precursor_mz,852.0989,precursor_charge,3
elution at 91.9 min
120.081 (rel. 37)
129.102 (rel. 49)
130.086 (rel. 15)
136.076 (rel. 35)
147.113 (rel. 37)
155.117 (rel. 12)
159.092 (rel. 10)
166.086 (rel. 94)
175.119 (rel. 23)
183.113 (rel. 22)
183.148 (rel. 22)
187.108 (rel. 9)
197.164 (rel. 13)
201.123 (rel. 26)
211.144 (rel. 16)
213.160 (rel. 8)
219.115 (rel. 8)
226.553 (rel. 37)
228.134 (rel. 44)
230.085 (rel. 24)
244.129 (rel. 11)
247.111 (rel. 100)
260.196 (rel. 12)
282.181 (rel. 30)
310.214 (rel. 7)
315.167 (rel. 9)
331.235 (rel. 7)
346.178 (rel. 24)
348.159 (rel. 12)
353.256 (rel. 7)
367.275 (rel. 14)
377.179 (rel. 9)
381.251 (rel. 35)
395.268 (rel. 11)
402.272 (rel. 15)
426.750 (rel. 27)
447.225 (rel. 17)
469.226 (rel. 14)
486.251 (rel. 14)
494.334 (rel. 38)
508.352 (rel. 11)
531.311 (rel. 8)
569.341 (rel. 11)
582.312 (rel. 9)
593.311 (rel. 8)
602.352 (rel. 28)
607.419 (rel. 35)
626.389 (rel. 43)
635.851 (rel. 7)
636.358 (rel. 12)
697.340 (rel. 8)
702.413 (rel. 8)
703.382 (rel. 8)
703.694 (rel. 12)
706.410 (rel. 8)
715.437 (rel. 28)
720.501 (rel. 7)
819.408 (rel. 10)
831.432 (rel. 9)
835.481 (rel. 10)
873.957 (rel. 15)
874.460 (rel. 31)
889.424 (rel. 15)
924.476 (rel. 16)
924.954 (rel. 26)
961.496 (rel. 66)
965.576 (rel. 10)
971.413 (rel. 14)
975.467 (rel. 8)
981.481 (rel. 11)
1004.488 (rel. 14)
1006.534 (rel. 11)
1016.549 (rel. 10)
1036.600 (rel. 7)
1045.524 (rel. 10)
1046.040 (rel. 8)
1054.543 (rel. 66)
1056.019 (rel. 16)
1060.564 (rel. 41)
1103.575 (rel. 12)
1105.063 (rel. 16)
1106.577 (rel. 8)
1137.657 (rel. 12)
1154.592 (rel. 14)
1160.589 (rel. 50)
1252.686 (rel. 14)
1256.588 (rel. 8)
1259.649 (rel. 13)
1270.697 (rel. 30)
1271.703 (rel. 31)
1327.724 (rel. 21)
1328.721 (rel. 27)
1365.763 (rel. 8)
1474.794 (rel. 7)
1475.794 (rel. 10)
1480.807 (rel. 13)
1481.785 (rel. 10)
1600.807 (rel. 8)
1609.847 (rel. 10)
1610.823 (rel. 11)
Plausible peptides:
- VM[Oxidation]VTPYTHEDLDTAIHIAEAALK, probability 99%
Modified residues: oxidation on M2 | Chemical formula: C113H180N28O37S | Calculated monoisotopic mass: 2553.2785 Da | Precursor error: -1.4 ppm | Share of listed intensity explained: 38% | Cleavages seen: 20 of 22 | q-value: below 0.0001 | Source protein: Uncharacterized protein (Ferpe_0829, H9UBQ2) | Position in protein: 7-29 | Species: Fervidobacterium pennivorans | Precursor neutral mass: 2553.275 Da | Residues whose order the peaks leave open: V1-M2, P5-Y6
Fragment matches: 147.113: y1, 260.196: y2, 331.235: y3, 402.272: y4, 531.311: y5, 602.352: y6, 715.437: y7, 426.750: y8²⁺, 965.576: y9, 1036.600: y10, 1137.657: y11, 569.341: y11²⁺, 1252.686: y12, 1365.763: y13, 1480.807: y14, 1609.847: y15, 873.957: y16²⁺, 924.476: y17²⁺, 1054.543: y19²⁺, 1105.063: y20²⁺, 1154.592: y21²⁺, 247.111: b2, 346.178: b3, 447.225: b4, 129.102: y1-H2O, 130.086: y1-NH3, 835.481: y8-NH3, 1045.524: y19-H2O²⁺, 1046.040: y19-NH3²⁺, 183.113: b2-CH4SO, 282.181: b3-CH4SO, 219.115: a2, 348.159: int M[Oxidation]VT, 136.076: immonium Y, 874.460: y16²⁺+i

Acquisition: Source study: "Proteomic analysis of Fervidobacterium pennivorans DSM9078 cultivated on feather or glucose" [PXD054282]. The sample material stems from Fervidobacterium pennivorans DSM 9078. Proteolytic enzyme: trypsin. Mass spectrometer used: Orbitrap Exploris 480.